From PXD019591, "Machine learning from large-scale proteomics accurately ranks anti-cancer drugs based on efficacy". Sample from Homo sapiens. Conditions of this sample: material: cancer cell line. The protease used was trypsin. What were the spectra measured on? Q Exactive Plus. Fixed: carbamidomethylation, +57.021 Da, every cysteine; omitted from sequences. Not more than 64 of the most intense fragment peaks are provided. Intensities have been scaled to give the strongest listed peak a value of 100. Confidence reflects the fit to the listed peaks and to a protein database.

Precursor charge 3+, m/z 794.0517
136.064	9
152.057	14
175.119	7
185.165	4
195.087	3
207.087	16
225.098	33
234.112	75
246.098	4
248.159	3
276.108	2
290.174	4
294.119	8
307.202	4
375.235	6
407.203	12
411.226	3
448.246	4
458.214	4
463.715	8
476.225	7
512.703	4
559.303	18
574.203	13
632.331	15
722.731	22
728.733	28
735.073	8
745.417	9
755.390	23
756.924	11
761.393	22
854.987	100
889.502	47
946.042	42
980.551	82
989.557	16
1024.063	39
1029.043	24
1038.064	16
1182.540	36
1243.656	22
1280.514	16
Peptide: HSS(+79.97)IS(+79.97)PVRLPLNSSLGAELSR
Chance of being right: 65%
Other contenders: HS(+79.97)SIS(+79.97)PVRLPLNSSLGAELSR [35%]
Source protein: Cyclin-dependent kinase 12 (CDK12, Q9NYV4); Residues: 381-401; Species: Homo sapiens; Measured neutral mass: 2379.133 Da
Explained peaks for the first candidate:
136.064	9 [?]
152.057	14 [?]
175.119	7 [y1]
185.165	4 [?]
195.087	3 [?]
207.087	16 [b2-H2O]
225.098	33 [b2]
234.112	75 [?]
246.098	4 [?]
248.159	3 [?]
276.108	2 [?]
290.174	4 [?]
294.119	8 [b3-H3PO4]
307.202	4 [?]
375.235	6 [y3]
407.203	12 [b4-H3PO4]
411.226	3 [?]
448.246	4 [?]
458.214	4 [?]
463.715	8 [b8-H3PO4 2+]
476.225	7 [?]
512.703	4 [b8 2+]
559.303	18 [?]
574.203	13 [b5-H3PO4]
632.331	15 [y6]
722.731	22 [?]
728.733	28 [?]
735.073	8 [?]
745.417	9 [y7]
755.390	23 [?]
756.924	11 [y14 2+]
761.393	22 [precursor-H3PO4 3+]
854.987	100 [y16 2+]
889.502	47 [y17-H3PO4 2+]
946.042	42 [y18-H3PO4 2+]
980.551	82 [?]
989.557	16 [?]
1024.063	39 [?]
1029.043	24 [?]
1038.064	16 [?]
1182.540	36 [?]
1243.656	22 [y12]
1280.514	16 [?]